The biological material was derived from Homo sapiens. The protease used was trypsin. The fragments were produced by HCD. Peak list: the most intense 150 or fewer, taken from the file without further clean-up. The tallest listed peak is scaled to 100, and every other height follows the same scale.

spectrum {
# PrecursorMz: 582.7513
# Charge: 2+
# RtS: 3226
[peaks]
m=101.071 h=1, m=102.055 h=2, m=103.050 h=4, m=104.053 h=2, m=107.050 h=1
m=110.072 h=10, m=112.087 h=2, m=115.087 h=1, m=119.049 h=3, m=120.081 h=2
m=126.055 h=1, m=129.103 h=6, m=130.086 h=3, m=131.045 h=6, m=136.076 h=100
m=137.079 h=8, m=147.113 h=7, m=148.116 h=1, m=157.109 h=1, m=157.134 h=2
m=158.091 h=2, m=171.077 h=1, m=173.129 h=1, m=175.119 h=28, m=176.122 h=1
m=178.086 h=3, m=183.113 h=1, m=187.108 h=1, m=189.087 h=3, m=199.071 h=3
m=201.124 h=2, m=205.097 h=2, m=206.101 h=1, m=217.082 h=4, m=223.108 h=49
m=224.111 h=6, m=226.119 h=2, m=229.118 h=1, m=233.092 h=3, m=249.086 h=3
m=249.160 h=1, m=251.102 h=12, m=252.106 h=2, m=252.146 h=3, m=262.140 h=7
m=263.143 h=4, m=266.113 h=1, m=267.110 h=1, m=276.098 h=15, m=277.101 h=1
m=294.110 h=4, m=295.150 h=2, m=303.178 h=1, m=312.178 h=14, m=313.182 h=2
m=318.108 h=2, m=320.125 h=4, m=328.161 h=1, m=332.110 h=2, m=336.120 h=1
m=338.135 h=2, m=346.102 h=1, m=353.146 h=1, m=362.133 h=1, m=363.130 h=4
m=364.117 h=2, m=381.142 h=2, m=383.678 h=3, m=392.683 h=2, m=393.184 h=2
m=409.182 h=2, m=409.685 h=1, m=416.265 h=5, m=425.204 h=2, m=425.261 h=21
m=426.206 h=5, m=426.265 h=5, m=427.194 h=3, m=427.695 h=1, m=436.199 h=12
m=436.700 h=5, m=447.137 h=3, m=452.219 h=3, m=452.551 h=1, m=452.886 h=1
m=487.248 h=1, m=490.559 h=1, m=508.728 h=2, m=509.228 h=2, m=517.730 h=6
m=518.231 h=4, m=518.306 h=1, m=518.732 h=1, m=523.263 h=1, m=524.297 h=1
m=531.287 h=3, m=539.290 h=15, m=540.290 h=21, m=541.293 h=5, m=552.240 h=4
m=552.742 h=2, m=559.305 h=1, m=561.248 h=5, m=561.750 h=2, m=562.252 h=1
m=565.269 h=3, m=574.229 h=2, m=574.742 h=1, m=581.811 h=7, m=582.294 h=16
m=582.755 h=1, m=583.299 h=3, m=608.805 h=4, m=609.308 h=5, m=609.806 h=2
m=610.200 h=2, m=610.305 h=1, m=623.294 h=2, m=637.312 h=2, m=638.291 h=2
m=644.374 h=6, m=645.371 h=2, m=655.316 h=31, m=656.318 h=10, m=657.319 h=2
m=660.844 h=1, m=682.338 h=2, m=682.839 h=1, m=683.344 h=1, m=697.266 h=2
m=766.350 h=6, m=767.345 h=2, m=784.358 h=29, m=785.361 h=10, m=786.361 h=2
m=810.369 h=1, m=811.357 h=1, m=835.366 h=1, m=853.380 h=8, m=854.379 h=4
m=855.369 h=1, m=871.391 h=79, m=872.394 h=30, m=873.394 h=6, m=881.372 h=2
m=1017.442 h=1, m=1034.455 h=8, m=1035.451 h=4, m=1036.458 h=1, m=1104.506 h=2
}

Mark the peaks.
175.12 -> y1 +R | 312.18 -> y2 +H | 425.26 -> y3 +I | 540.29 -> y4 +D | 655.32 -> y5 +D | 328.16 -> y5²⁺ | 784.36 -> y6 +E | 392.68 -> y6²⁺ | 871.39 -> y7 +S | 436.20 -> y7²⁺ | 1034.46 -> y8 +Y | 517.73 -> y8²⁺ | 131.05 -> b1 +[Carbamyl]-S | 294.11 -> b2 +Y | 381.14 -> b3 +S | 157.11 -> y1-H2O | 158.09 -> y1-NH3 | 295.15 -> y2-NH3 | 523.26 -> y4-NH3 | 637.31 -> y5-H2O | 638.29 -> y5-NH3 | 766.35 -> y6-H2O | 383.68 -> y6-H2O²⁺ | 853.38 -> y7-H2O | 427.19 -> y7-H2O²⁺ | 508.73 -> y8-H2O²⁺ | 276.10 -> b2-H2O | 363.13 -> b3-H2O | 103.05 -> a1 | 266.11 -> a2 | 353.15 -> a3 | 189.09 -> SE-CO internal | 199.07 -> SE-H2O internal | 201.12 -> DI-CO internal | 217.08 -> SE internal | 223.11 -> YS-CO internal | 229.12 -> DI internal | 233.09 -> YS-H2O internal | 251.10 -> YS internal | 332.11 -> SED internal | 447.14 -> SEDD internal | 102.06 -> imm(E) | 110.07 -> imm(H) | 112.09 -> imm(R-NH3) | 136.08 -> imm(Y) | 137.08 -> imm(Y) iso1 | 176.12 -> y1 iso1 | 224.11 -> YS-CO internal iso1 | 252.11 -> YS internal iso1 | 277.10 -> b2-H2O iso1 | 313.18 -> y2 iso1 | 426.27 -> y3 iso1 | 427.70 -> y7-H2O²⁺ iso1 | 436.70 -> y7²⁺ iso1 | 509.23 -> y8-H2O²⁺ iso1 | 518.23 -> y8²⁺ iso1 | 518.73 -> y8²⁺ iso2 | 541.29 -> y4 iso1 | 656.32 -> y5 iso1 | 657.32 -> y5 iso2 | 785.36 -> y6 iso1 | 786.36 -> y6 iso2 | 854.38 -> y7-H2O iso1 | 872.39 -> y7 iso1 | 873.39 -> y7 iso2 | 1035.45 -> y8 iso1 | 1036.46 -> y8 iso2

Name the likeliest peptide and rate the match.
[Carbamyl]-SYSEDDIHR
How sure: 0.99